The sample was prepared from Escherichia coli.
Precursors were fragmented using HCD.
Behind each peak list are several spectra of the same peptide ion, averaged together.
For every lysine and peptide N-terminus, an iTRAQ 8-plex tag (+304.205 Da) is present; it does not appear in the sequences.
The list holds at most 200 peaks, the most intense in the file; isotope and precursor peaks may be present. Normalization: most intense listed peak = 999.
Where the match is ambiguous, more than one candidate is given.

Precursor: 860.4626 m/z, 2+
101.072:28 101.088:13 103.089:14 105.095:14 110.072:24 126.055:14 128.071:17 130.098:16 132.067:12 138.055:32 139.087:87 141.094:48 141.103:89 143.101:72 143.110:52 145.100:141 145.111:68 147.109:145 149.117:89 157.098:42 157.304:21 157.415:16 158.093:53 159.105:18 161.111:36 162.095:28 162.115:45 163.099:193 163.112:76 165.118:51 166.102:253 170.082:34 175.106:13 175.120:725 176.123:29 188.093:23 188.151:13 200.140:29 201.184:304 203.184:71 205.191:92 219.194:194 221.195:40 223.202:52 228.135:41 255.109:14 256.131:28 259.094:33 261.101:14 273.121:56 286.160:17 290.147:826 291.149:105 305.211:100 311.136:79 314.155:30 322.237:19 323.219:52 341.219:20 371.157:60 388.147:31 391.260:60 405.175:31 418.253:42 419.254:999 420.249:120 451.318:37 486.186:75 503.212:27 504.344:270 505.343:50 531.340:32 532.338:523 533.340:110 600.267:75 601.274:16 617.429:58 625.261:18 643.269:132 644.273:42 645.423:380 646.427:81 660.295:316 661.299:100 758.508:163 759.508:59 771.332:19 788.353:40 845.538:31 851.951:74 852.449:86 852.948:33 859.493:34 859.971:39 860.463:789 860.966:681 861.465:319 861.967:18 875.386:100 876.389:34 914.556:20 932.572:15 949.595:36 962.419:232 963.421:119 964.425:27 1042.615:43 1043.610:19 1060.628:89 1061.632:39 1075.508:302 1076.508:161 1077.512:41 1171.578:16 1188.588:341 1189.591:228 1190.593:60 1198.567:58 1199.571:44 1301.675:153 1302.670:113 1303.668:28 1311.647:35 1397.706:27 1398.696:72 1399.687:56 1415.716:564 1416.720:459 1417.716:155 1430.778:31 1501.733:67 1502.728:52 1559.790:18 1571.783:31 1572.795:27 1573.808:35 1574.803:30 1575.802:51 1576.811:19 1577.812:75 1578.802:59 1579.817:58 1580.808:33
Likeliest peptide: NIILSSQPGTDDR - 99%
Mods: only the fixed ones
Formula: C65[13C]7H122N21[15N]O26
Share of listed intensity explained: 64%
Source protein: Dihydrofolate reductase (folA, P0ABQ4)
Position in protein: 59-71
Organism: Escherichia coli
Assigned peaks:
imm. Q 101.072
y1-NH3 158.093
y1 175.120
y1 M+1 176.123
PGT internal 256.131
y2-NH3 273.121
y2 290.147
y2 M+1 291.149
tag ion 305.211
PGTD internal 371.157
y3-NH3 388.147
a1 391.260
y3 405.175
b1 419.254
PGTDD internal 486.186
a2 504.344
a2 M+1 505.343
b2 532.338
b2 M+1 533.340
a3 617.429
y6-NH3 643.269
y6-NH3 M+1 644.273
b3 645.423
b3 M+1 646.427
y6 660.295
y6 M+1 661.299
b4 758.508
b4 M+1 759.508
y7-NH3 771.332
y7 788.353
b5 845.538
precursor-NH3 2+ 851.951
precursor-NH3 2+ M+1 852.449
precursor-NH3 2+ M+2 852.948
precursor 2+ 860.463
precursor 2+ M+1 860.966
precursor 2+ M+2 861.465
precursor 2+ M+3 861.967
y8 875.386
y8 M+1 876.389
b6-H2O 914.556
b6 932.572
y9 962.419
y9 M+1 963.421
y9 M+2 964.425
b7-H2O 1042.615
b7-H2O M+1 1043.610
b7 1060.628
b7 M+1 1061.632
y10 1075.508
y10 M+1 1076.508
y10 M+2 1077.512
y11 1188.588
y11 M+1 1189.591
y11 M+2 1190.593
y12 1301.675
y12 M+1 1302.670
y12 M+2 1303.668
b11 1430.778